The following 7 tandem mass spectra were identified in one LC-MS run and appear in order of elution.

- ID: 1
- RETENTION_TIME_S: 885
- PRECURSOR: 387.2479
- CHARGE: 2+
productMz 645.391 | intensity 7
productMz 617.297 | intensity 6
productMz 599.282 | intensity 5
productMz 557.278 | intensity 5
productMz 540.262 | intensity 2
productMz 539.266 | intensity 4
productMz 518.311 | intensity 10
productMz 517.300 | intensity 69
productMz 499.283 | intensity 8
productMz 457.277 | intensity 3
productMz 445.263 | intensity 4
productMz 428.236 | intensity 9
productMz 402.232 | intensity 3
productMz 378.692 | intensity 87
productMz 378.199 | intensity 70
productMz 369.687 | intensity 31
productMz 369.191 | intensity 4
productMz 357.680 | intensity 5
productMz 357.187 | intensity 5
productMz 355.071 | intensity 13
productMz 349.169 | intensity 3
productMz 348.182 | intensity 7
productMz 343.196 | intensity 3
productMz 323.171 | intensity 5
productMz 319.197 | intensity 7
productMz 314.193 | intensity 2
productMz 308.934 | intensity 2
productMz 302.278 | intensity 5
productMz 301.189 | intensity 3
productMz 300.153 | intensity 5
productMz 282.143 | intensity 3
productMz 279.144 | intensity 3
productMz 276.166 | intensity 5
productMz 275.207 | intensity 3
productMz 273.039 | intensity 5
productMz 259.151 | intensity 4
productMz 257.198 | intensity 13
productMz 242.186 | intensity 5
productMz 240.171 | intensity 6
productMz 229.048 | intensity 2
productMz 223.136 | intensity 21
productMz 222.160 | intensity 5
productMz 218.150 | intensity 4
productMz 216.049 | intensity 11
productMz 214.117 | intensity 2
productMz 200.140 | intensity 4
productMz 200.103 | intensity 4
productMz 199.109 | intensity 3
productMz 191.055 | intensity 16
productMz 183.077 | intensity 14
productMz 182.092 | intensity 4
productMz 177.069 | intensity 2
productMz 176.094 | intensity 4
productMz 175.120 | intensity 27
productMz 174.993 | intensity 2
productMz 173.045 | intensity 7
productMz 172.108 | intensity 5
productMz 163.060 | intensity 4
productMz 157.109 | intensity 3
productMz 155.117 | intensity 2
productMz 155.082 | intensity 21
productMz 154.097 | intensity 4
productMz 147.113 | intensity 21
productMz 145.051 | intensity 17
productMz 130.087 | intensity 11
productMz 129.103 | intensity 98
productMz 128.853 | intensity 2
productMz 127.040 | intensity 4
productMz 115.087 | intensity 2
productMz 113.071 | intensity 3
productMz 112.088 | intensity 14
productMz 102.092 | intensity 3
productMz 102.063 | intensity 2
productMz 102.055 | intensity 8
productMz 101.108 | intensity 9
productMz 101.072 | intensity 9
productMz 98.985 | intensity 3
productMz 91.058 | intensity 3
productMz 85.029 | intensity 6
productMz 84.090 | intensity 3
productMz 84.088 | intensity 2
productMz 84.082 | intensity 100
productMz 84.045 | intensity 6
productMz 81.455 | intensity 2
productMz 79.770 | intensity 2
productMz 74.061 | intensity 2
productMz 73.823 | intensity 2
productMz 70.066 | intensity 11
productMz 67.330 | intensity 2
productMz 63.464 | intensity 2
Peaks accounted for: 147.113 y1 +K; 218.150 y2 +A; 319.197 y3 +T; 517.300 y5 +PT; 259.151 y5 2+; 645.391 y6 +K; 257.198 b2 +KK; 314.193 b6 2+; 129.103 y1-H2O; 130.087 y1-NH3; 200.140 y2-H2O; 301.189 y3-H2O; 402.232 y4-H2O; 499.283 y5-H2O; 240.171 b2-NH3; 101.108 a1; 70.066 imm. P; 74.061 imm. T; 84.082 imm. K-NH3
Peptide: KKPTTAK
Estimated probability: 0.90
Also possible: n/a
Intensity explained: 40% | Neutral mass: 772.481 Da

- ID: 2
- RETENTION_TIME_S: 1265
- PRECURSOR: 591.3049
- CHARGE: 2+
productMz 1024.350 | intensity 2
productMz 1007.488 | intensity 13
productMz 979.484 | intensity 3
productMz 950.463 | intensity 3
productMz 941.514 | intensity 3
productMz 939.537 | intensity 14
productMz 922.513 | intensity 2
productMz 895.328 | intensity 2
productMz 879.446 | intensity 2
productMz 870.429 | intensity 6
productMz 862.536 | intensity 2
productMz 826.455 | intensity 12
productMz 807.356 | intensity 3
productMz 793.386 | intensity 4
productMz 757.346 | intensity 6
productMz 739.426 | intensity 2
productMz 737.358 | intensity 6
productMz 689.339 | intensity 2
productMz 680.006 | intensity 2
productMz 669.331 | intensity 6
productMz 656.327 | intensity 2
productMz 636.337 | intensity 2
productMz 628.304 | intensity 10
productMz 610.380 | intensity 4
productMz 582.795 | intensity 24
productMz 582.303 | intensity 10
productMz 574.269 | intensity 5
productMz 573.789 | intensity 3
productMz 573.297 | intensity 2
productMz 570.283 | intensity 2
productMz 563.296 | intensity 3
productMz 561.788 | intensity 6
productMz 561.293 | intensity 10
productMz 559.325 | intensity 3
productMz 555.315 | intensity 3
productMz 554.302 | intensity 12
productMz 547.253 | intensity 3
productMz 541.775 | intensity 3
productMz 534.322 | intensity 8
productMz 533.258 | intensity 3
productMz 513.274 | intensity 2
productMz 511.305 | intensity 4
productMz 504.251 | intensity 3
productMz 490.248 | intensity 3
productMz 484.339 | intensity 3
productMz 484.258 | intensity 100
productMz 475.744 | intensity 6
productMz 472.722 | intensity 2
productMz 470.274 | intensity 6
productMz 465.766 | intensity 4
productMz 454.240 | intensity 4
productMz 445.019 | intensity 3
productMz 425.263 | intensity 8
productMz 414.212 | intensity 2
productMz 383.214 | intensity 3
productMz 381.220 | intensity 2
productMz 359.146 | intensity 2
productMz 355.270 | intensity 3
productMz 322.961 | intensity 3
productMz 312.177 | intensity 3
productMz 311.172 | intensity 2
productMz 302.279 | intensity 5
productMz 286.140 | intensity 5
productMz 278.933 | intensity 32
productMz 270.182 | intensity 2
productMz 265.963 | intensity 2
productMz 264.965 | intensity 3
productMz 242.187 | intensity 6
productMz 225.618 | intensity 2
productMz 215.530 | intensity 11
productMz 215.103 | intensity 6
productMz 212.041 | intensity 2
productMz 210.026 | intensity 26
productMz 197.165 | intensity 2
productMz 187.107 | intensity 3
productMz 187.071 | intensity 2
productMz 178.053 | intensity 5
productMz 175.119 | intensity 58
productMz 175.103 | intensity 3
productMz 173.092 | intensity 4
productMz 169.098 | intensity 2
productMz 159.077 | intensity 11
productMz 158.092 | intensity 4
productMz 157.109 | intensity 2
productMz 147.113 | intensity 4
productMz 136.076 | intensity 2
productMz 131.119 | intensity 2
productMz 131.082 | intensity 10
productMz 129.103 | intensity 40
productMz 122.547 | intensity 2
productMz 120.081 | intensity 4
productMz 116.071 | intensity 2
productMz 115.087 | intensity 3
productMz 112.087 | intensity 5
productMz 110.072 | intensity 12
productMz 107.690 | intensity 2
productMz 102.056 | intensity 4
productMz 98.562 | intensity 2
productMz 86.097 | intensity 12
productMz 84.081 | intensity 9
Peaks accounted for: 175.119 y1 +R; 312.177 y2 +H; 425.263 y3 +L; 554.302 y4 +E; 669.331 y5 +D; 484.258 y8 2+ +AAR; 541.775 y9 2+ +D; 215.103 b2 +VD; 286.140 b3 +A; 513.274 b5 +AR; 628.304 b6 +D; 757.346 b7 +E; 870.429 b8 +L; 1007.488 b9 +H; 504.251 b9 2+; 157.109 y1-H2O; 158.092 y1-NH3; 879.446 y7-NH3; 475.744 y8-NH3 2+; 533.258 y9-NH3 2+; 187.107 a2; 582.303 prec-H2O 2+; 582.795 prec-NH3 2+; 159.077 internal-DA-CO; 187.071 internal-DA; 414.212 internal-DAAR; 86.097 imm. L/I; 102.056 imm. E; 110.072 imm. H; 112.087 imm. R-NH3
Peptide: VDAARDELHR
Estimated probability: 0.99
Also possible: n/a
Intensity explained: 50% | From protein: ADP-ribosylation factor (Arf1, D7FGX4) | Neutral mass: 1180.595 Da
Looks chimeric with: LKLSEVKHAR, charge 2, m/z 590.86; its peaks: 242.187 b2; 355.270 b3; 383.214 y3; 610.380 y5; 739.426 y6; 826.455 y7; 939.537 y8

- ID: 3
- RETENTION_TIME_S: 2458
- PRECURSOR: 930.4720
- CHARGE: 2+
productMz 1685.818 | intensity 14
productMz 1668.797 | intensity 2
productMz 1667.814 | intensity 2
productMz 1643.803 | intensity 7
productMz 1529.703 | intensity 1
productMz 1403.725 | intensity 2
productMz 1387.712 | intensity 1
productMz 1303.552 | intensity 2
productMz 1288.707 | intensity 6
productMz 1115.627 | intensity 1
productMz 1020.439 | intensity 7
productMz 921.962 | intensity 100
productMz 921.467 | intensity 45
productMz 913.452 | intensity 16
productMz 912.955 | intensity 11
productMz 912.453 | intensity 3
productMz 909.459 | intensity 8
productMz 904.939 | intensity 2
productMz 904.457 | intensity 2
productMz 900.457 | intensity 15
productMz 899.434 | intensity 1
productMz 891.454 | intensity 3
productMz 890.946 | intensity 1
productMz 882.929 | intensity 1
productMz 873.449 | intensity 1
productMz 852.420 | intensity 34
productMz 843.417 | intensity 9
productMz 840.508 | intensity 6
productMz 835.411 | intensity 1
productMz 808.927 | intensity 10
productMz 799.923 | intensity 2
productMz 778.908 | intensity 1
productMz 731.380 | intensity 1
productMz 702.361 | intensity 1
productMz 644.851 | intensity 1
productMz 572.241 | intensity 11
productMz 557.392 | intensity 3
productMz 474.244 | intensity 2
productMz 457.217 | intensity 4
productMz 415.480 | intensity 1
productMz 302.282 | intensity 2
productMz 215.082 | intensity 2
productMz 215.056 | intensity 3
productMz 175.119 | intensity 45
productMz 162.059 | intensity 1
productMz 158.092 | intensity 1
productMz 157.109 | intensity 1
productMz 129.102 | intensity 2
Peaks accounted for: 175.119 y1 +R; 557.392 y4 +ILR; 840.508 y7 +GPE; 1288.707 y11; 644.851 y11 2+; 1403.725 y12 +D; 702.361 y12 2+; 808.927 y14 2+ +GR; 873.449 y15 2+ +E; 457.217 b4; 572.241 b5 +D; 1020.439 b9; 1303.552 b12 +GPE; 1529.703 b14 +IL; 1685.818 b15 +R; 843.417 b15 2+; 157.109 y1-H2O; 158.092 y1-NH3; 799.923 y14-H2O 2+; 1667.814 b15-H2O; 1668.797 b15-NH3; 921.467 prec-H2O 2+; 921.962 prec-NH3 2+
Peptide: NEGRDYVGEGPEILRR
Estimated probability: 0.99
Also possible: n/a
Intensity explained: 69% | From protein: Ribulose bisphosphate carboxylase large chain (rbcL, D1J7D6) | Neutral mass: 1858.929 Da

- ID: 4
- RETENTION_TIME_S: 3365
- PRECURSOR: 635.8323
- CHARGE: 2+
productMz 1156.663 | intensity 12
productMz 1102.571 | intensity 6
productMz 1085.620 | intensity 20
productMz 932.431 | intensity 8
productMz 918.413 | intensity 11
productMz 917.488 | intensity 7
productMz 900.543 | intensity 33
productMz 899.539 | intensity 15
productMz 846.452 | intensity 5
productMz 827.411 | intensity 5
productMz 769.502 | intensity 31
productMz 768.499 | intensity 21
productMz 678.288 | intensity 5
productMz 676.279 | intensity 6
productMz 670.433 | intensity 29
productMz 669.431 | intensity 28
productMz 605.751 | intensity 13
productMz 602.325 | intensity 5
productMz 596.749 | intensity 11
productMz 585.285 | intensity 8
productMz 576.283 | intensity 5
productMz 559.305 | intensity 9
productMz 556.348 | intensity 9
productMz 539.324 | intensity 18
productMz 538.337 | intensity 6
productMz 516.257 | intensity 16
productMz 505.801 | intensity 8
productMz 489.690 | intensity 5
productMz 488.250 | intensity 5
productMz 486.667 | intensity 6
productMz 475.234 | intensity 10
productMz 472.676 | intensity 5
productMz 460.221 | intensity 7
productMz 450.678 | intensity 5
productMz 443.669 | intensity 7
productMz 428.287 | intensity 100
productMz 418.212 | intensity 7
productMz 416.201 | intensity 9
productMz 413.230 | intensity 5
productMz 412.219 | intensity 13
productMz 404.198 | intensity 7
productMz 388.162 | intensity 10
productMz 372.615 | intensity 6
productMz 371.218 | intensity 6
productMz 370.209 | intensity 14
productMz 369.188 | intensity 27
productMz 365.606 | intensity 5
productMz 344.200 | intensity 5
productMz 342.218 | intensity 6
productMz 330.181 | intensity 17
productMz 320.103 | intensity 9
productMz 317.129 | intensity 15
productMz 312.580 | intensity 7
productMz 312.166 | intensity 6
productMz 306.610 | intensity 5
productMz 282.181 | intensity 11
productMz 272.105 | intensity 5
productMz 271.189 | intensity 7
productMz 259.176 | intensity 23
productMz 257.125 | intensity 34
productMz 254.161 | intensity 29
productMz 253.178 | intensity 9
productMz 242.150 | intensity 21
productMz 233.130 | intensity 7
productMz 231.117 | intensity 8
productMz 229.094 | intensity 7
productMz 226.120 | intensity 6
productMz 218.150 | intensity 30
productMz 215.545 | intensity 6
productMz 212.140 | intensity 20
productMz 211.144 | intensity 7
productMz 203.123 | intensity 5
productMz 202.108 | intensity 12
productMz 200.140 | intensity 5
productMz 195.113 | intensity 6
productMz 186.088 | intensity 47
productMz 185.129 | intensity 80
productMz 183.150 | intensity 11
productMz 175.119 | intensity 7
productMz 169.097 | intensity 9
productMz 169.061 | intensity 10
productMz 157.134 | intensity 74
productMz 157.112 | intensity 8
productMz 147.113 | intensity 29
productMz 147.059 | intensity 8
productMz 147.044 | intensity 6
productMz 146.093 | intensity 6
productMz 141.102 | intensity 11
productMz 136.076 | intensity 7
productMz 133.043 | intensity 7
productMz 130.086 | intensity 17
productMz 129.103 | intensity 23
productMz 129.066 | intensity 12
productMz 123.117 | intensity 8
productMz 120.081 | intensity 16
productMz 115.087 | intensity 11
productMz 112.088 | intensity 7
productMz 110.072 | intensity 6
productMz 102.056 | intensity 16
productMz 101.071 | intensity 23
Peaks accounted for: 175.119 y1 +R; 602.325 y5; 846.452 y7 +ML; 917.488 y8 +A; 1102.571 y10 +GQ; 169.097 b2 +PA; 226.120 b3 +G; 141.102 a2; 101.071 imm. Q; 112.088 imm. R-NH3
Peptide: PAGQAMLDALQR
Estimated probability: 0.90
Also possible: n/a
Intensity explained: 6% | From protein: Adenylate kinase (adenylate, D7FV44) | Neutral mass: 1269.650 Da
Looks chimeric with: IAGQMVLQPIAK, charge 2, m/z 634.87; its peaks: 147.113 y1; 185.129 b2; 218.150 y2; 242.150 b3; 370.209 b4; 428.287 y4; 556.348 y5; 669.431 y6; 768.499 y7; 899.539 y8

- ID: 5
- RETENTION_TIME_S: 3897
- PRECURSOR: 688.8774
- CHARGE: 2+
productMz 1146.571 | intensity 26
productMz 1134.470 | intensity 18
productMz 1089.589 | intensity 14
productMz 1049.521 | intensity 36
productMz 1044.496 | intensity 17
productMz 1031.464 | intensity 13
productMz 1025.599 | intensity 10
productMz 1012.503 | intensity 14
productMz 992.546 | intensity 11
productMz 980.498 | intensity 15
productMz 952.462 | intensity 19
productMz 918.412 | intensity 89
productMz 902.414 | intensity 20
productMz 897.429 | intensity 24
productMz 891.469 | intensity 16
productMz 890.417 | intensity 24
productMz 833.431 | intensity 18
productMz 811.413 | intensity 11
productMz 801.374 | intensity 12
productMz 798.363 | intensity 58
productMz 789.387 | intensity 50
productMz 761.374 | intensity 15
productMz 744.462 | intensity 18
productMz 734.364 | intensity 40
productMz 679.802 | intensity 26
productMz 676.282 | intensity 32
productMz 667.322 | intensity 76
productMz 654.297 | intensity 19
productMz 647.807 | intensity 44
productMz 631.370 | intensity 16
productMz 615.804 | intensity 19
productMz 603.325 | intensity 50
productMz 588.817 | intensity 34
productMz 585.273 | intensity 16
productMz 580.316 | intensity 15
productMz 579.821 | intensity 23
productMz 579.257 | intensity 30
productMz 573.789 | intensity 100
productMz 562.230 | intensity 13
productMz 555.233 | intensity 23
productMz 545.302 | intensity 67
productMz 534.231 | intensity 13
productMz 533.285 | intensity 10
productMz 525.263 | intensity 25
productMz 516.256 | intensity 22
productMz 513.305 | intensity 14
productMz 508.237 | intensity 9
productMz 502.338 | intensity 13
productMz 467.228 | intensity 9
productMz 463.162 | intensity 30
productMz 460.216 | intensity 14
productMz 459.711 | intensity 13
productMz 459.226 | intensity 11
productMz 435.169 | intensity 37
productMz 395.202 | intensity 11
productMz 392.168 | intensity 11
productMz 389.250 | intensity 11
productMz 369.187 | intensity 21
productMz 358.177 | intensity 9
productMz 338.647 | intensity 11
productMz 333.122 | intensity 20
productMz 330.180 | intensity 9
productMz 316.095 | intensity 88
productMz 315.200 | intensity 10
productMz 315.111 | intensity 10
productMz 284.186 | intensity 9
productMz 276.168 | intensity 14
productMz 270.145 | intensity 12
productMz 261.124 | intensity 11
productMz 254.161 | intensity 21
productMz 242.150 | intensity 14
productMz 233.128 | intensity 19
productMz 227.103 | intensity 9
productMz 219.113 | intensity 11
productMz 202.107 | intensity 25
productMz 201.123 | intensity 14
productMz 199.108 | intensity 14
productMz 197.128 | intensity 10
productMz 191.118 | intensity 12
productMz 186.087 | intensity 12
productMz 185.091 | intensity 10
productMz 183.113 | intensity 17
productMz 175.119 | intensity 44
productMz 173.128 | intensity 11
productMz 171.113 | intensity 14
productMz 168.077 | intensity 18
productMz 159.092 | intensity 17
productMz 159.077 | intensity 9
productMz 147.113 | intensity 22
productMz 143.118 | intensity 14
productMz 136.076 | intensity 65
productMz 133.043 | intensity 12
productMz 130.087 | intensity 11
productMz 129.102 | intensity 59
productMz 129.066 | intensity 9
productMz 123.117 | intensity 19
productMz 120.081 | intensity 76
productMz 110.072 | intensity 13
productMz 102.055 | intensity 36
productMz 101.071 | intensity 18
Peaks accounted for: 175.119 y1 +R; 276.168 y2 +T; 389.250 y3 +L; 502.338 y4 +L; 631.370 y5 +E; 744.462 y6 +L; 992.546 y8 +TM(ox); 1089.589 y9 +P; 545.302 y9 2+; 588.817 y10 2+ +S; 201.123 b2 +LS; 1025.599 y9-CH4SO; 513.305 y9-CH4SO 2+; 183.113 b2-H2O; 270.145 b3-H2O; 173.128 a2; 102.055 imm. E
Peptide: LSSPTM(ox)LELLTR
Estimated probability: 0.90
Also possible: n/a
Intensity explained: 15% | From protein: Uncharacterized protein (Esi_0117_0062, D7FI52) | Neutral mass: 1375.740 Da
Looks chimeric with: QGM(ox)FVMPFM(ox)TR, charge 2, m/z 688.81; its peaks: 186.087 b2; 333.122 b3; 579.257 b5; 667.322 y5; 798.363 y6; 897.429 y7; 1044.496 y8

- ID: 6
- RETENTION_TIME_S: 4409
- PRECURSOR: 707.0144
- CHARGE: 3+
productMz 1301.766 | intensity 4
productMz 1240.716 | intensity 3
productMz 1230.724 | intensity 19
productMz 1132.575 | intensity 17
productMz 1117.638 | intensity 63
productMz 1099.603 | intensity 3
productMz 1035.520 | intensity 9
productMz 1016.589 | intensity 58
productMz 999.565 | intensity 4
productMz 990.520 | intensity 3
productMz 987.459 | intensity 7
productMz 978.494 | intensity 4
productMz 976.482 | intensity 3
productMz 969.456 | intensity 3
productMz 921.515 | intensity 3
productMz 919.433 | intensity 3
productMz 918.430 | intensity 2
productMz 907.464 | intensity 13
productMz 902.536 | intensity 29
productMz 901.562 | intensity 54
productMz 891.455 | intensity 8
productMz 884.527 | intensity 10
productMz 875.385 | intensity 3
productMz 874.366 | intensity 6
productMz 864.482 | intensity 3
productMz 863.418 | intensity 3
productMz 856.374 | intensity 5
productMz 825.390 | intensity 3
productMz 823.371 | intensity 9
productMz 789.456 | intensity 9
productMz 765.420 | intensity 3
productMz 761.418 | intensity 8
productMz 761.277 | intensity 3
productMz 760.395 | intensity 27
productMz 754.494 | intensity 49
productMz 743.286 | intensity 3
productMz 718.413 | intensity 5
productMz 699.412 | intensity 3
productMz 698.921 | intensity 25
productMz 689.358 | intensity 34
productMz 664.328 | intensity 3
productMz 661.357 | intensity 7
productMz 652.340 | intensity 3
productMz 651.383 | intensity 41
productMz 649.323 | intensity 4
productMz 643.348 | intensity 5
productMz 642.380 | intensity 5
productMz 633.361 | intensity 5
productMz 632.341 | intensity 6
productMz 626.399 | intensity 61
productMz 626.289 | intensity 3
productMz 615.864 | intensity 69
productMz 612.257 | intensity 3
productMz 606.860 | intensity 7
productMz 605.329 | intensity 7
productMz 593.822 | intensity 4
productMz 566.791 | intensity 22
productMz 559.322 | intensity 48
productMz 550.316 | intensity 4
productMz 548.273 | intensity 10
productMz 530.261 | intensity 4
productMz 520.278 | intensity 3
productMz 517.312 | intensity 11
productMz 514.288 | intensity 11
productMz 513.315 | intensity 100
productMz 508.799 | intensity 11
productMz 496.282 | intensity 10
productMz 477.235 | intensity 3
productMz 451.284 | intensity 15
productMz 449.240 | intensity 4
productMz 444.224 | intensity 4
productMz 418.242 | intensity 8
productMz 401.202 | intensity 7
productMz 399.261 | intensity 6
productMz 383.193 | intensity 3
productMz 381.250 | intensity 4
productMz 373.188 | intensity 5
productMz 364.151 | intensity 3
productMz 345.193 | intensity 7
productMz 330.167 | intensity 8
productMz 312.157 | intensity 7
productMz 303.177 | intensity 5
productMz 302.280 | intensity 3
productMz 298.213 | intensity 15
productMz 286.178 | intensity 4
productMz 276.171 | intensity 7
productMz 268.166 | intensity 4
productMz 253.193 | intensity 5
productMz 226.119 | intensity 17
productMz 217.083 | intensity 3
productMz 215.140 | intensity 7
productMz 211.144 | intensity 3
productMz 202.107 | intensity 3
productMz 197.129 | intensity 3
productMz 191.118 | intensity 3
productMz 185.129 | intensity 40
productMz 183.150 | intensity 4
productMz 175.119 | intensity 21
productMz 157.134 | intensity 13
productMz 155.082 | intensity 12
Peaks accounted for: 175.119 y1 +R; 418.242 y4 +ATA; 517.312 y5 +V; 632.341 y6 +D; 689.358 y7 +G; 760.395 y8 +A; 907.464 y9 +F; 978.494 y10 +A; 1035.520 y11 +G; 1132.575 y12 +P; 566.791 y12 2+; 987.459 b9; 743.286 b7-H2O; 856.374 b8-H2O; 969.456 b9-H2O
Peptide: ASETDQELLPGAFAGDVATAR
Estimated probability: 0.99
Also possible: n/a
Intensity explained: 15% | Neutral mass: 2118.021 Da
Looks chimeric with: LALTDFKLPIQR, charge 2, m/z 707.92; its peaks: 185.129 b2; 298.213 b3; 303.177 y2; 399.261 b4; 513.315 y4; 514.288 b5; 626.399 y5; 661.357 b6; 754.494 y6; 789.456 b7; 901.562 y7; 902.536 b8; 1016.589 y8; 1117.638 y9; 1230.724 y10; 1301.766 y11

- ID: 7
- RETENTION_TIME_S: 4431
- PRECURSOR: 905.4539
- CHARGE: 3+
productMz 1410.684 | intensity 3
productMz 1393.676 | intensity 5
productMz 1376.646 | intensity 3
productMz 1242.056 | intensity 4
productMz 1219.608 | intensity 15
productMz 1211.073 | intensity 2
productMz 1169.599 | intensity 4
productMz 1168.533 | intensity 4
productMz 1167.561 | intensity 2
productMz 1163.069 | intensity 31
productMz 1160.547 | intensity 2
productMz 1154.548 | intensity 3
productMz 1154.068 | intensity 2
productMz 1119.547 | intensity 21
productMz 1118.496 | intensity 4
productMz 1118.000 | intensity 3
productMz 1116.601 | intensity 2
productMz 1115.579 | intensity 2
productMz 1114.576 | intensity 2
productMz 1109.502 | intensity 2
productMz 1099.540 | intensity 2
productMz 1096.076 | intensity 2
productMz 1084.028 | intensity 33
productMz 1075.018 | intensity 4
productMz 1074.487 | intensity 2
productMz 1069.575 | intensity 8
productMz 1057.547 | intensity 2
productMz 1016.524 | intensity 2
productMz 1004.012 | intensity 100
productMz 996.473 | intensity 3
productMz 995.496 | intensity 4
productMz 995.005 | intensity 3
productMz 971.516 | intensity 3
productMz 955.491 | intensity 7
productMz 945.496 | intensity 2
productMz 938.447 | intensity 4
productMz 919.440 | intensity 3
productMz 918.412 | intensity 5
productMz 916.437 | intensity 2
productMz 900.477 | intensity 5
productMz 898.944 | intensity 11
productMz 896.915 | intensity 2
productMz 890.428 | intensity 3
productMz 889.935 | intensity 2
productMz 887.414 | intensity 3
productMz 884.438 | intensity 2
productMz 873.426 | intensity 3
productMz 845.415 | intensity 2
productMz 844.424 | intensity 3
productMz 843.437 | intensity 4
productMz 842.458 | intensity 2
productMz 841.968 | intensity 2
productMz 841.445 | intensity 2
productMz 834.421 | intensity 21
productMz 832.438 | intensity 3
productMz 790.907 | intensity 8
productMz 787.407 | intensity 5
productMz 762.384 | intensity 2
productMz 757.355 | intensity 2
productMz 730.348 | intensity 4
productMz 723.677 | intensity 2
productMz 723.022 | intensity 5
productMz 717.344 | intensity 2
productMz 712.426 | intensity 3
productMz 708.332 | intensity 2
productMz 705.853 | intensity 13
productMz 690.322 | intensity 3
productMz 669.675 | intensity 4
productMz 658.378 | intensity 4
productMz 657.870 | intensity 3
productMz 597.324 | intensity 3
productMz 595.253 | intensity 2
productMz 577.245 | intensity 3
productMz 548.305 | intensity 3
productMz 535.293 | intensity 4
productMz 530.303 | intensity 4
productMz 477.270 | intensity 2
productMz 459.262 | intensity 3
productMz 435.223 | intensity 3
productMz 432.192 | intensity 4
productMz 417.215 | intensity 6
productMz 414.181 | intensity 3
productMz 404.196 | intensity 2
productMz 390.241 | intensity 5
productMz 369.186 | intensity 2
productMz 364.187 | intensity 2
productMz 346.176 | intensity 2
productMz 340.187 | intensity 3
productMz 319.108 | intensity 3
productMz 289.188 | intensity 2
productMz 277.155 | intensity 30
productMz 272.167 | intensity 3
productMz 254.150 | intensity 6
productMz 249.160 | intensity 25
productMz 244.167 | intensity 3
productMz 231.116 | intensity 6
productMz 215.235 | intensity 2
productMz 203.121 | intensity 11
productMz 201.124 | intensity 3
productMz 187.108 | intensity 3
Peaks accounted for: 272.167 y2 +PR; 712.426 y6; 1069.575 y9 +VEE; 535.293 y9 2+; 1410.684 y12 +PED; 705.853 y12 2+; 762.384 y13 2+ +I; 790.907 y14 2+ +G; 834.421 y15 2+ +S; 898.944 y16 2+ +E; 955.491 y17 2+ +L; 1004.012 y18 2+ +P; 1084.028 y19 2+ +C(cam); 1119.547 y20 2+ +A; 1163.069 y21 2+ +S; 1219.608 y22 2+ +L; 277.155 b2 +LY; 390.241 b3 +L; 477.270 b4 +S; 548.305 b5 +A; 708.332 b6 +C(cam); 369.186 y3-NH3; 1167.561 y10-NH3; 1393.676 y12-NH3; 889.935 y16-H2O 2+; 890.428 y16-NH3 2+; 995.005 y18-H2O 2+; 995.496 y18-NH3 2+; 1075.018 y19-H2O 2+; 1154.068 y21-H2O 2+; 1154.548 y21-NH3 2+; 1211.073 y22-NH3 2+; 459.262 b4-H2O; 530.303 b5-H2O; 690.322 b6-H2O; 900.477 b8-H2O; 1099.540 b20-H2O 2+; 249.160 a2; 201.124 internal-LS; 319.108 internal-SAC(cam); 340.187 internal-PLE; 346.176 internal-YLS-H2O; 364.187 internal-YLS; 432.192 internal-LSAC(cam); 435.223 internal-YLSA; 597.324 internal-PLESGI
Peptide: LYLSAC(cam)PLESGIPEDVEEGRLNPR
Estimated probability: 0.99
Also possible: n/a
Intensity explained: 71% | From protein: EF2, translation elongation factor 2 (EF2, D7FZQ6) | Neutral mass: 2713.340 Da

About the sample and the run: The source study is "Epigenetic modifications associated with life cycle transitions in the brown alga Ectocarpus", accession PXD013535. In terms of species, the sample is from Ectocarpus siliculosus. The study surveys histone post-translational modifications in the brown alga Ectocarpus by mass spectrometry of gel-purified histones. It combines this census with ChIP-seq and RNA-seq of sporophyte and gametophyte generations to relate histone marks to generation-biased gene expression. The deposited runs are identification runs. Sample conditions: strain: Ec32; material: histones from isolated nuclei; extract: acid-extracted histones, SDS-PAGE gel band, protease digest. Digest: trypsin. Instrument: Q Exactive HF-X, HCD.